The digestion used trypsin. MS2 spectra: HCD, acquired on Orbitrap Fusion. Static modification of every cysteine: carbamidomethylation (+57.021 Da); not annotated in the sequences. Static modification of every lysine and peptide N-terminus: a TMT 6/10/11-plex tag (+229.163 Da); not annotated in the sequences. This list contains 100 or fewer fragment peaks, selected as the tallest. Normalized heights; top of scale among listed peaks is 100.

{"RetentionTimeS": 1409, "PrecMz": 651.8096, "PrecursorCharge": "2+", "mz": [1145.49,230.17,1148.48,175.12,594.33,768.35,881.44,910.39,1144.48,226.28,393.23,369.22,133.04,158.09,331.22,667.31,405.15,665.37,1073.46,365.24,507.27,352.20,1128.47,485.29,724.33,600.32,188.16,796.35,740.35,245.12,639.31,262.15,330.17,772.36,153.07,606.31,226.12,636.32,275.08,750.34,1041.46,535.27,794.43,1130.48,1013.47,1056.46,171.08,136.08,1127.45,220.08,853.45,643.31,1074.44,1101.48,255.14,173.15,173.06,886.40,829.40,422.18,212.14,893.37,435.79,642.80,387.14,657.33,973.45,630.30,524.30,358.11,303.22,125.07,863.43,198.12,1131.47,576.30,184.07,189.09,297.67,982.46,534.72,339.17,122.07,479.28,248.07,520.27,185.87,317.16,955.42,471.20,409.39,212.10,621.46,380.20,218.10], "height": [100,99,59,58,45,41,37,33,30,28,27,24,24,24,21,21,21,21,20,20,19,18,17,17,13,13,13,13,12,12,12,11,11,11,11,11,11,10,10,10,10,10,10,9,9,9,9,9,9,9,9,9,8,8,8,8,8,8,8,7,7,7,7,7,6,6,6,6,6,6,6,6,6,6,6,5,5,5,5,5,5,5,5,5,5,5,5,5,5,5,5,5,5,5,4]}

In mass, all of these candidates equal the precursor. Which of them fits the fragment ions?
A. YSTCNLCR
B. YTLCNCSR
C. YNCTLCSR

It is C, YNCTLCSR. Tally of matched b and y ions: 3 for A, 7 for B and 13 for C.

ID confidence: firm
What each peak is: 133.04 immonium C(cam) | 136.08 immonium Y | 158.09 y1-NH3 | 175.12 y1 | 230.17 whole tag | 245.12 y2-NH3 | 262.15 y2 | 365.24 a1 | 393.23 b1 | 405.15 y3-NH3 | 422.18 y3 | 479.28 a2 | 507.27 b2 | 535.27 y4 | 636.32 y5 | 639.31 a3 | 642.80 prec-H2O++ | 643.31 prec-NH3++ | 667.31 b3 | 750.34 b4-H2O | 768.35 b4 | 796.35 y6 | 853.45 a5 | 863.43 b5-H2O | 881.44 b5 | 893.37 y7-NH3 | 910.39 y7 | 1013.47 a6 | 1041.46 b6